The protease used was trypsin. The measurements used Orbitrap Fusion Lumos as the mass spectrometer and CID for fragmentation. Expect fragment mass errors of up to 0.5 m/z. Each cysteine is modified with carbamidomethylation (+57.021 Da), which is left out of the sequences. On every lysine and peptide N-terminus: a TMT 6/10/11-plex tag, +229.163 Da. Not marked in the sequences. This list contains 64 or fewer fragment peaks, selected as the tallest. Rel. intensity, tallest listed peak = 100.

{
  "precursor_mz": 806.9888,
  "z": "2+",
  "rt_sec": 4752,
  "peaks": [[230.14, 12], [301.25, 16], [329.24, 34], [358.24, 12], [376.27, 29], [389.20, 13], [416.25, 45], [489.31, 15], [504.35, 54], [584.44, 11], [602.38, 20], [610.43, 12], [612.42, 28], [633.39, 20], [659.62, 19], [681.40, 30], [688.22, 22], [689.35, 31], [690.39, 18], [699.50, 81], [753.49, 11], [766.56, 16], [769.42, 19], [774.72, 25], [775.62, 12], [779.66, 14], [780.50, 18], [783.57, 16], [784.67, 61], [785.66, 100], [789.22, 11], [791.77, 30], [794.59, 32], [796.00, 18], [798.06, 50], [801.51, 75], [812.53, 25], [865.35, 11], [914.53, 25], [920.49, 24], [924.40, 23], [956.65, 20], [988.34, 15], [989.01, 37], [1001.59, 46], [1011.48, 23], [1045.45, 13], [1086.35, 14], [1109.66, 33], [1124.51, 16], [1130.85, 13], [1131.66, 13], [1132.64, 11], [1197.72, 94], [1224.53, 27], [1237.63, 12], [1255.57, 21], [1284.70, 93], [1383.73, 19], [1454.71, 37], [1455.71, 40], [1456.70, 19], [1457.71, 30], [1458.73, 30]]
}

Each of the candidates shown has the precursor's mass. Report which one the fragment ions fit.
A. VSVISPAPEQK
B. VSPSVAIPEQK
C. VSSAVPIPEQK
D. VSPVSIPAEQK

Result: D, VSPVSIPAEQK. Number of matched b and y ions: 11 for A, 11 for B, 9 for C and 15 for D.

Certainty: very high
Fragment annotation: 301.25 [a1]; 329.24 [b1]; 358.24 [y1-18]; 376.27 [y1]; 416.25 [b2]; 504.35 [y2]; 584.44 [a4]; 612.42 [b4]; 633.39 [y3]; 681.40 [b5-18]; 699.50 [b5]; 794.59 [b6-18]; 798.06 [prec-18^2+]; 801.51 [y5]; 812.53 [b6]; 914.53 [y6]; 1001.59 [y7]; 1109.66 [b9]; 1197.72 [y9]; 1237.63 [b10]; 1284.70 [y10]